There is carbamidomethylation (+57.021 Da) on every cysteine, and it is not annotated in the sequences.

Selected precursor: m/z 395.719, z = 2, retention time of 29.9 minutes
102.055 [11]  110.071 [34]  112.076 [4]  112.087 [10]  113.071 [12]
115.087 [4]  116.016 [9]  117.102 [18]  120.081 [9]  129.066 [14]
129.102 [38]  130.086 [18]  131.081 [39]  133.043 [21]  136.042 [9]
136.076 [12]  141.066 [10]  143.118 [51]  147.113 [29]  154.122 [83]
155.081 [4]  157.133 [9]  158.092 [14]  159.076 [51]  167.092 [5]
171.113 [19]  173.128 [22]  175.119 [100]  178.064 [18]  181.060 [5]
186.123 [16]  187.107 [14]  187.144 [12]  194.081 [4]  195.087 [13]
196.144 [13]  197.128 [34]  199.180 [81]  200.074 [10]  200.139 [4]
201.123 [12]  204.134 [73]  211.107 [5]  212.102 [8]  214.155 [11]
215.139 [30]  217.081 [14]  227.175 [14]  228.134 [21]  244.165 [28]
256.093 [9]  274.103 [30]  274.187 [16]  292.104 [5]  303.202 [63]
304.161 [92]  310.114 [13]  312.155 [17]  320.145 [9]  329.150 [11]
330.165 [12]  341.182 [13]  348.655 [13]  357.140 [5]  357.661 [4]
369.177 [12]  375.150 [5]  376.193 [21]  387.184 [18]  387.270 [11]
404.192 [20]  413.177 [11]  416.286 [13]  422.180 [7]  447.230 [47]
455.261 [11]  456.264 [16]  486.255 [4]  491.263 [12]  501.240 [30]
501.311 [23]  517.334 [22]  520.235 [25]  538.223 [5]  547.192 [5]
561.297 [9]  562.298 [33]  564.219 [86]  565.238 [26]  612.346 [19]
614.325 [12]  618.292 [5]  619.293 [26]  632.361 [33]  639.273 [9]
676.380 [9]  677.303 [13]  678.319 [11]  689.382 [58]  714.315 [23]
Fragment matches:
y1+ +K	147.113
y2+ +G	204.134
y3+ +V	303.202
y4+ +I	416.286
y5+ +T	517.334
y6+ +D	632.361
y7+ +G	689.382
b2+ +TG	159.076
b3+ +D	274.103
b4+ +T	375.150
y1-H2O+	129.102
y1-NH3+	130.086
y2-H2O+	186.123
y2-NH3+	187.107
b2-H2O+	141.066
b3-H2O+	256.093
b4-H2O+	357.140
a2+	131.081
int DTI-H2O	312.155
int DTI	330.165
int GDTI	387.184
Suggested sequence: TGDTIVGK
Estimated probability: 0.99
Not ruled out: -
Modifications: none | Calculated mass: 789.4232 Da | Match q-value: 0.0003 | Residues whose order the peaks leave open: none

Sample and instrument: Peptides were generated by digestion with trypsin. Acquisition instrument: Q Exactive HF.